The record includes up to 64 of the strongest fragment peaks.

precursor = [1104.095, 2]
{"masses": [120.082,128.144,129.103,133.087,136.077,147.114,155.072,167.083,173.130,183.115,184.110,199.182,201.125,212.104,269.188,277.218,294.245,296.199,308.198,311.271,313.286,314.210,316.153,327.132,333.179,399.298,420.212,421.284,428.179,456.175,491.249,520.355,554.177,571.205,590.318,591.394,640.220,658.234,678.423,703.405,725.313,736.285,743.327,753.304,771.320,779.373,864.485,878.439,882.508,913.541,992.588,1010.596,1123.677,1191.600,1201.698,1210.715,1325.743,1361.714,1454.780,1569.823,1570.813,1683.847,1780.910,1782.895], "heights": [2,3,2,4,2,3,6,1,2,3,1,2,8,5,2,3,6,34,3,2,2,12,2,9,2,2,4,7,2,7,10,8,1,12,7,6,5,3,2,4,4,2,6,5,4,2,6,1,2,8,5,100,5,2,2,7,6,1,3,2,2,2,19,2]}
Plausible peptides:
- ISLLPNDEDSLPPLLVASGEK, 0.99
Elemental formula: C98H163N23O34; Calculated monoisotopic mass: 2206.1733 Da; Share of listed intensity explained: 78%; Bonds covered: 17 of 20; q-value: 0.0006; Protein match: Zinc finger FYVE domain-containing protein 16 (ZFYVE16, Q7Z3T8); Location: 1012-1032; Species: Homo sapiens; Precursor neutral mass: 2206.175 Da
Ions assigned: 129.10 -> y1-H2O, 147.11 -> y1, 173.13 -> a2, 183.12 -> b2-H2O, 184.11 -> int. PN-CO, 201.13 -> b2, 212.10 -> int. PN, 296.20 -> b3-H2O, 308.20 -> int. LPP, 314.21 -> b3, 316.15 -> y3-NH3, 327.13 -> int. PND, 333.18 -> y3, 420.21 -> y4, 421.28 -> int. LPPL, 456.18 -> int. PNDE, 491.25 -> y5, 520.36 -> int. PPLLV, 571.21 -> int. PNDED, 590.32 -> y6, 591.39 -> int. PPLLVA, 658.23 -> int. PNDEDS, 703.41 -> y7, 913.54 -> y9, 992.59 -> y10-H2O, 1010.60 -> y10, 1123.68 -> y11, 1210.72 -> y12, 1325.74 -> y13, 1454.78 -> y14, 1569.82 -> y15, 1570.81 -> y15 M+1, 1683.85 -> y16, 1780.91 -> y17

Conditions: The biological material was derived from Homo sapiens. Recorded for this sample: strain: Jurkat clone E6-1; material: cells; medium: RPMI-1640 with 10% FBS. Enzyme used for proteolysis: trypsin. Mass spectrometer: Q Exactive. Processing: isotope clusters collapsed and converted to charge 1; other peaks left as measured.